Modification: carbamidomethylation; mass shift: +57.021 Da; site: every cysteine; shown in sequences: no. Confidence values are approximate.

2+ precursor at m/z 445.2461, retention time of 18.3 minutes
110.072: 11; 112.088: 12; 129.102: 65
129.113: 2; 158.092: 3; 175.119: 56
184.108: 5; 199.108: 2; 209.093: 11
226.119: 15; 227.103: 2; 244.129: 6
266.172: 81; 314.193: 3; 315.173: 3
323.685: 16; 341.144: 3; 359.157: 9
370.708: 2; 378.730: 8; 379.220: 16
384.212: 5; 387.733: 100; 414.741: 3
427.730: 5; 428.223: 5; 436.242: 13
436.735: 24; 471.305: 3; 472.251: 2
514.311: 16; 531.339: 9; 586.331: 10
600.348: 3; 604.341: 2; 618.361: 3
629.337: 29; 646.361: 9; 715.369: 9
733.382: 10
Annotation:
  387.733 y6^2
  266.172 y4^2
  175.119 y1
  629.337 y5-NH3
  436.735 precursor-NH3^2
  379.220 y6-NH3^2
  514.311 y4-NH3
  323.685 y5^2
  226.119 b2-H2O
  436.242 precursor-H2O^2
  112.088 immonium R-NH3
  646.361 y5
  359.157 b3
  531.339 y4
  715.369 b6
  378.730 y6-H2O^2
  244.129 b2
  315.173 y5-NH3^2
  314.193 y2-NH3
  341.144 b3-H2O
  158.092 y1-NH3
  129.113 immonium R
  472.251 DSIR internal
  227.103 b2-NH3
Call: DKDSIRR, 85%
Modified residues: none
Elemental formula: C35H64N14O13
Calculated monoisotopic mass: 888.4777 Da
Cleavages seen: 4 of 6
Taxon: Homo sapiens
Observed mass: 888.478 Da
Order taken from the database: S4-R6

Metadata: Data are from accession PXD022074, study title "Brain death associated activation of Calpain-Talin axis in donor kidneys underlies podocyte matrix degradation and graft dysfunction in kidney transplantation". Sampled organism(s): Homo sapiens. Recorded for this sample: run type: fraction series; material: kidney cortex biopsy, pooled; fraction: gel slice 16. The peptides result from digestion with trypsin. Instrument = Q Exactive HF.